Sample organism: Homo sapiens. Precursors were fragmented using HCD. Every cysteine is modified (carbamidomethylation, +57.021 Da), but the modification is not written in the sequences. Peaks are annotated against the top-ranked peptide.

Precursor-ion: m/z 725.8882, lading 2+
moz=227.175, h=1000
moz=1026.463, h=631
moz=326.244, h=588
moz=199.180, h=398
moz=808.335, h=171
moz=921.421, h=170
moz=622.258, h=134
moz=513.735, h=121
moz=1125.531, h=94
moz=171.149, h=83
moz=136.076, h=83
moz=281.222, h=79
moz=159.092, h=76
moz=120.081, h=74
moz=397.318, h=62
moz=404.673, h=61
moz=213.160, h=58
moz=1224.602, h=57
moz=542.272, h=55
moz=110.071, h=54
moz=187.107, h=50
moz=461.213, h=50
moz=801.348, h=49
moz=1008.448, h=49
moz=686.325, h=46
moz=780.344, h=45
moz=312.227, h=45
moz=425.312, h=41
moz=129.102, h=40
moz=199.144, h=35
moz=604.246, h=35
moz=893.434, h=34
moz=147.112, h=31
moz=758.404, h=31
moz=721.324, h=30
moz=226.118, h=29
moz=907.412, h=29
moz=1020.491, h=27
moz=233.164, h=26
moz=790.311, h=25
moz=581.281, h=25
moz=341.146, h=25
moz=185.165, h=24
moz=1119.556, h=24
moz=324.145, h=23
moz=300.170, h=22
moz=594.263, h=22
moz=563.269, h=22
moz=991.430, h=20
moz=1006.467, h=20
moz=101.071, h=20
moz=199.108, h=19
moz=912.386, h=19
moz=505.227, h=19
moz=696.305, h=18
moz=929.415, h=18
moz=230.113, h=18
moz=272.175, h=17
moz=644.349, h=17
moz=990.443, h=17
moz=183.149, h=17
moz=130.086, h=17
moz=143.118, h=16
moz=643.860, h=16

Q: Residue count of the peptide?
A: Peptide length = 13 residues.

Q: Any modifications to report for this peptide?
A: No modifications to list.

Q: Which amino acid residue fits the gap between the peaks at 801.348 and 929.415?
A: gap=128.067; residue=glutamine (Q); residue mass=128.059

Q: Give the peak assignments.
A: 542.272 y4; 686.325 y6 +GS; 801.348 y7 +D; 929.415 y8 +Q; 1026.463 y9 +P; 513.735 y9++; 1125.531 y10 +V; 563.269 y10++; 1224.602 y11 +V; 227.175 b2 +LL; 326.244 b3 +V; 425.312 b4 +V; 912.386 y8-NH3; 1008.448 y9-H2O; 505.227 y9-NH3++; 199.180 a2; 397.318 a4; 171.149 int. VV-CO; 185.165 int. LV-CO; 199.144 int. VV; 213.160 int. LV; 226.118 int. PQ; 272.175 int. WL-CO; 300.170 int. WL; 312.227 int. LVV; 324.145 int. HW; 341.146 int. PQD; 622.258 int. PQDGSH; 101.071 Q immonium; 110.071 H immonium; 159.092 W immonium

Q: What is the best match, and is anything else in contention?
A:
1) LLVVPQDGSHWLS: 0.99

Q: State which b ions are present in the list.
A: b2, b3 and b4.

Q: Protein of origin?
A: UDP-glucuronosyltransferase 1A6 (UGT1A6, P19224), residues 29 to 41.

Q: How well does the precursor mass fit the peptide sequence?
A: Calculation gives m/z 725.8881, hence an error of +0.2 ppm.

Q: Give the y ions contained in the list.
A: y4, y6, y7, y8, y9, y10 and y11.